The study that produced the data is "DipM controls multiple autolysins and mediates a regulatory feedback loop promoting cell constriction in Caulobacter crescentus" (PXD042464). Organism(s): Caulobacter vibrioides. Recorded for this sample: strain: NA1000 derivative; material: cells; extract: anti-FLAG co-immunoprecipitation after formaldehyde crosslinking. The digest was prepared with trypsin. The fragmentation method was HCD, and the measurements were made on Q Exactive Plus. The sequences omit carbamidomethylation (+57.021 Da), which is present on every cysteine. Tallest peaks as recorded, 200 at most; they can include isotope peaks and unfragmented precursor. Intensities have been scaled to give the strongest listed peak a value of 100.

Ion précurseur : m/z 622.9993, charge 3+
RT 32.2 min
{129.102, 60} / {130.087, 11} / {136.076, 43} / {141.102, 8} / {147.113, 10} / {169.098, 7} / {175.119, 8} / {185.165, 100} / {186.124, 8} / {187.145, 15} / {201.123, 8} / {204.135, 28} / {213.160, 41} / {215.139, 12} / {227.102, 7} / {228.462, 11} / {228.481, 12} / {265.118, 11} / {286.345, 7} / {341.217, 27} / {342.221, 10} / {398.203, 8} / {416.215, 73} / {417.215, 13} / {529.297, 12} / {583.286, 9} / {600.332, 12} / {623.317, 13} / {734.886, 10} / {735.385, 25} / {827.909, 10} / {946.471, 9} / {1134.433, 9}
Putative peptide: LVADPEKGESGALALPDGK (90%)
Modifications: none
Molecular formula: C81H135N21O29
Precursor mass error: +1.4 ppm
Bond coverage: 7 of 18
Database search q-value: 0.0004
Organism: Caulobacter vibrioides
Order taken from the database: L1-V2, A3-D4, P5-L13, P16-D17
Fragment matches:
a2+	185.165
y4+	416.215
y1-H2O+	129.102
b2+	213.160
y2+	204.135
y4+ M+1	417.215
y6+	600.332
y5+	529.297
y1-NH3+	130.087
y17++	827.909
y1+	147.113
y15++	734.886
y4-H2O+	398.203
y2-H2O+	186.124
int. PE	227.102